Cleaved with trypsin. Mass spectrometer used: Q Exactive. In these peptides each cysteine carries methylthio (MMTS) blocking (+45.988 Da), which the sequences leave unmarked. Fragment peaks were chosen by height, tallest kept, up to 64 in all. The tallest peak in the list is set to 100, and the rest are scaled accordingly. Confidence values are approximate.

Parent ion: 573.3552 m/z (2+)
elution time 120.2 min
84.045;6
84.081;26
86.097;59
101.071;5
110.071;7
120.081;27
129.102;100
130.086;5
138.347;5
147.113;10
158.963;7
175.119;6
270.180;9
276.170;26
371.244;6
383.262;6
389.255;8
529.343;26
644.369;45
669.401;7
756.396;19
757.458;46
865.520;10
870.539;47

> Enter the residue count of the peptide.
10 amino acid residues.

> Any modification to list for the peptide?
Yes, deamidation on N5.

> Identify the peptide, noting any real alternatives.
FKLLN[Deamidated]GLAIR 0.99

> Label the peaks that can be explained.
84.081 = Imm-K-17, 86.097 = Imm-L/I, 120.081 = Imm-F, 175.119 = y1, 276.170 = b2, 371.244 = b3-18, 389.255 = b3, 529.343 = y5, 644.369 = y6, 757.458 = y7, 870.539 = y8

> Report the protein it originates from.
Small ribosomal subunit protein uS3 (RPS3, P05750), residues 107 to 116.

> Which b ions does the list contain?
b2 and b3.